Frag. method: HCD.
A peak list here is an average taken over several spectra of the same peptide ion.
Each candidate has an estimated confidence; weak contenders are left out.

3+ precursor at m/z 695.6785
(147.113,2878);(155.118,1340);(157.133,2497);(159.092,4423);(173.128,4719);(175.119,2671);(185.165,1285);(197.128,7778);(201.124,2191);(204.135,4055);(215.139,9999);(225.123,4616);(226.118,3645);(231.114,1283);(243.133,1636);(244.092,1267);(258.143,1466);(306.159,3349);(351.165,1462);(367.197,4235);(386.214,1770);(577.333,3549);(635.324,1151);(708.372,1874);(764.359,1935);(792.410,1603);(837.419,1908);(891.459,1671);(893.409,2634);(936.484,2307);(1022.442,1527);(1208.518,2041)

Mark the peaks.
147.11 y1
204.14 y2
215.14 a2
225.12 b2-H2O
243.13 b2
244.09 internal GAD
367.20 y3
577.33 y5
708.37 y6
792.41 y14^2+
837.42 y7
936.48 y8

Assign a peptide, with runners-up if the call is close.
ELGDSGADLYKVEMPLYGK 99%

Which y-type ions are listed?
y1, y2, y3, y5, y6, y7, y8 and y14.

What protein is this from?
Sulfofructosephosphate aldolase (yihT, P32141), residues 183 to 201.

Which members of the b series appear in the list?
b2.

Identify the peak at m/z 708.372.
The peak at m/z 708.372 belongs to y6, i.e. the last 6 residues (MPLYGK), charge 1+.